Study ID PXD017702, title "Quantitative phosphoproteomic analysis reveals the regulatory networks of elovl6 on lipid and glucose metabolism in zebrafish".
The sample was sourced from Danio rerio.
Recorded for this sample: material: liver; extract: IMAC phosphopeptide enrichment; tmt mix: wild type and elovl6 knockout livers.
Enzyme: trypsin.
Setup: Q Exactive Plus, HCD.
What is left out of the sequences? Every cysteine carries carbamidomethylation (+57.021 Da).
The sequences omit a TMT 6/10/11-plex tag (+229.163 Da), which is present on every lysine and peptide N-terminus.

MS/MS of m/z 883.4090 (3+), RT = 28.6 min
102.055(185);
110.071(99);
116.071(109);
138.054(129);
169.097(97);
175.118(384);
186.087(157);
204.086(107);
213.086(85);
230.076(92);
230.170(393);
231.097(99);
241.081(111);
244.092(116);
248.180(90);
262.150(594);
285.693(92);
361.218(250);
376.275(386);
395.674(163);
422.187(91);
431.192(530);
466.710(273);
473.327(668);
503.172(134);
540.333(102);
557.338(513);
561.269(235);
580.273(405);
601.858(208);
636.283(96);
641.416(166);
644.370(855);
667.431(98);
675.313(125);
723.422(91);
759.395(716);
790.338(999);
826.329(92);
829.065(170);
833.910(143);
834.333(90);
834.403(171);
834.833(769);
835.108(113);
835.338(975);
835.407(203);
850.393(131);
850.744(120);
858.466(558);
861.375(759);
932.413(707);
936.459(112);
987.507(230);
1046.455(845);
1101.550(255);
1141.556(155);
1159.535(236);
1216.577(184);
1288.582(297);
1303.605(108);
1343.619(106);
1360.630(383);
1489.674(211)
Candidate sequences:
1. ESDGGDAANLEGSDNEVDSPVVSR (prob. 99%)
Mass error: +0.1 ppm
Matched intensity: 58%
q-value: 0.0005
From protein: Coiled-coil domain-containing protein 86 (ccdc86, A2BG55)
Residues whose order the peaks leave open: E1-D3, P20-V21
Assigned peaks:
Imm-E: 102.055
y1: 175.118
internal AN: 186.087
internal DN: 230.076
tag ion: 230.170
internal NE: 244.092
y2: 262.150
y3: 361.218
y5: 557.338
b3: 561.269
y6: 644.370
b5: 675.313
y7: 759.395
b6: 790.338
y16-NH3++: 850.393
y8: 858.466
b7: 861.375
b8: 932.413
y9: 987.507
b9: 1046.455
y10: 1101.550
b10: 1159.535
y11: 1216.577
b11: 1288.582
y12: 1303.605
y13: 1360.630
y14: 1489.674